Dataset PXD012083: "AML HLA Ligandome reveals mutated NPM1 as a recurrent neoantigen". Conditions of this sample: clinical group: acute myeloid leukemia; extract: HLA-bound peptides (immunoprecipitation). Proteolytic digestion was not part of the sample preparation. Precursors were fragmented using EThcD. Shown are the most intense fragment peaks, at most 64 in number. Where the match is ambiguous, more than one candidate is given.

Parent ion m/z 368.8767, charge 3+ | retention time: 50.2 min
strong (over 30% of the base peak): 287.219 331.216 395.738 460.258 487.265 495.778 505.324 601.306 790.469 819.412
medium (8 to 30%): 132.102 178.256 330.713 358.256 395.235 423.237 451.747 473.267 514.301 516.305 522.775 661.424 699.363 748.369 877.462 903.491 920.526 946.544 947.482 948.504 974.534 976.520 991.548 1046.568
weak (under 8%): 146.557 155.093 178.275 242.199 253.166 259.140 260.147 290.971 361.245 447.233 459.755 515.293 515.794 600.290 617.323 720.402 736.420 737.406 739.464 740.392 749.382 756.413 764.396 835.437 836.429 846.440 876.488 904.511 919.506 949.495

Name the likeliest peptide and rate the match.
IRAFREEAI - 99%

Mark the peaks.
132.102 [y1+ +I], 617.323 [y5+], 764.396 [y6+ +F], 835.437 [y7+ +A], 601.306 [z5+], 748.369 [z6+ +F], 819.412 [z7+ +A], 451.747 [b7++], 487.265 [b8++ +A], 287.219 [c2+ +IR], 358.256 [c3+ +A], 505.324 [c4+ +F], 253.166 [c4++], 661.424 [c5+ +R], 331.216 [c5++], 790.469 [c6+ +E], 395.738 [c6++], 919.506 [c7+ +E], 460.258 [c7++], 495.778 [c8++ +A], 749.382 [z6+H+], 976.520 [z8+H+], 756.413 [b6-NH3+], 242.199 [a2+]

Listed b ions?
b7 and b8.

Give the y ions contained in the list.
y1, y5, y6 and y7.

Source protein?
X-ray repair cross-complementing protein 5 (XRCC5, P13010), residues 639 to 647.